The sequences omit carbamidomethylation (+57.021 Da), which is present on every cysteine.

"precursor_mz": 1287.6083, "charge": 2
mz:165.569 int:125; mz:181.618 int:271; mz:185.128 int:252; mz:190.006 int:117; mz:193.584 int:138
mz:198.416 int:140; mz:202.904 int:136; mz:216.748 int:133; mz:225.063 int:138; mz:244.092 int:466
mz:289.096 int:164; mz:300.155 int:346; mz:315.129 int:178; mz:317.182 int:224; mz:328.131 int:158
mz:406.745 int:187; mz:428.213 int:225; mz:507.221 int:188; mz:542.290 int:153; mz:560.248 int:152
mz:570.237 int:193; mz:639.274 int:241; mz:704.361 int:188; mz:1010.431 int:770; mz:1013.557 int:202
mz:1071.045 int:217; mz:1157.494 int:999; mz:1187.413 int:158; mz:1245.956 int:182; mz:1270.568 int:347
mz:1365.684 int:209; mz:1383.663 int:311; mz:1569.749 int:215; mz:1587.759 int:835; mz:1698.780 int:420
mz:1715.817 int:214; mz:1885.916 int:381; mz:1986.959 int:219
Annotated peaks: 185.128: b2, 244.092: internal DQ, 289.096: internal QC, 300.155: b3, 315.129: internal ADQ, 428.213: b4, 507.221: y6-H2O, 570.237: b5-H2O, 639.274: y8, 1010.431: y11, 1157.494: y12, 1270.568: y13, 1383.663: y14, 1569.749: y16-H2O, 1587.759: y16, 1698.780: y17-NH3, 1715.817: y17, 1885.916: y19, 1986.959: y20
Possible sequences:
1. LADQCTGLQGFLIFHSFGGGTGSGF (prob. 99%)
Modifications: only the fixed ones; Chemical formula: C116H168N30O35S; Precursor error: +0.4 ppm; Cleavages seen: 12 of 24; Order taken from the database: L1-A2, G7-L8, G10-F11, H15-F17, G18-F25

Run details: The sample was prepared from Drosophila melanogaster. Sample details: material: ovary; genotype: transgenic Zucchini-TurboID; treatment: bait: Zucchini-TurboID; extract: streptavidin-enriched biotinylated peptides. Protein cleavage by trypsin. MS2 spectra: HCD, acquired on Orbitrap Eclipse.